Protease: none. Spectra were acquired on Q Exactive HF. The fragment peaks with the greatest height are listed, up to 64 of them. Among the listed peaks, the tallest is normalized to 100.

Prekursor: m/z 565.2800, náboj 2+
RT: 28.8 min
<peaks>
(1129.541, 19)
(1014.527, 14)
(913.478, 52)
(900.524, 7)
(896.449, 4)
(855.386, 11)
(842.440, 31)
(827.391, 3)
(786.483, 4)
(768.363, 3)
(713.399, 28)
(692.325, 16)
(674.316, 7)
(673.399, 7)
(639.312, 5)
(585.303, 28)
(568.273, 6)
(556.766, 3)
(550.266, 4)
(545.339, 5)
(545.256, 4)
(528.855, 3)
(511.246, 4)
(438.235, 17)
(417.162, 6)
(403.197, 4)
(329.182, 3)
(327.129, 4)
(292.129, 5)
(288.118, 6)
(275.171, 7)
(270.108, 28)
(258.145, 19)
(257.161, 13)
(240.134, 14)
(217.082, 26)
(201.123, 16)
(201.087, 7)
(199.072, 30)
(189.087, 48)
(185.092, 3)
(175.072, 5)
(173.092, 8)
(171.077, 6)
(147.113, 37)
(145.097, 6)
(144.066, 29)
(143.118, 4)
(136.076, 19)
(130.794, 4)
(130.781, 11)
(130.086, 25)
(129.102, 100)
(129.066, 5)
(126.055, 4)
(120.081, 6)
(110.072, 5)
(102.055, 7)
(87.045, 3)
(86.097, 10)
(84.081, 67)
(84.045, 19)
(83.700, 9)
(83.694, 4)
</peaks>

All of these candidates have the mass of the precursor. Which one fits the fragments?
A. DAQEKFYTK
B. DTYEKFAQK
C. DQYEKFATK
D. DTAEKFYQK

Option D: DTAEKFYQK.

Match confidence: confident, 99%
Labelled peaks: 84.045 [imm E-H2O]; 84.081 [imm K-NH3]; 102.055 [imm E]; 120.081 [imm F]; 129.102 [y1-H2O]; 130.086 [y1-NH3]; 136.076 [imm Y]; 145.097 [int(TA-CO)]; 147.113 [y1]; 173.092 [int(TA)]; 189.087 [a2]; 199.072 [b2-H2O]; 201.087 [int(AE)]; 217.082 [b2]; 257.161 [y2-H2O]; 258.145 [y2-NH3]; 270.108 [b3-H2O]; 275.171 [y2]; 288.118 [b3]; 292.129 [int(YQ)]; 329.182 [int(AEK)]; 417.162 [b4]; 438.235 [y3]; 545.256 [b5]; 556.766 [precursor-NH3 2+]; 568.273 [y4-NH3]; 585.303 [y4]; 674.316 [b6-H2O]; 692.325 [b6]; 713.399 [y5]; 827.391 [a7]; 842.440 [y6]; 855.386 [b7]; 896.449 [y7-NH3]; 913.478 [y7]; 1014.527 [y8]
Apparently also in the isolation window: ETNLQLREK, charge 2, m/z 565.81; its peaks: 545.339 [y4]; 673.399 [y5]; 786.483 [y6]; 900.524 [y7]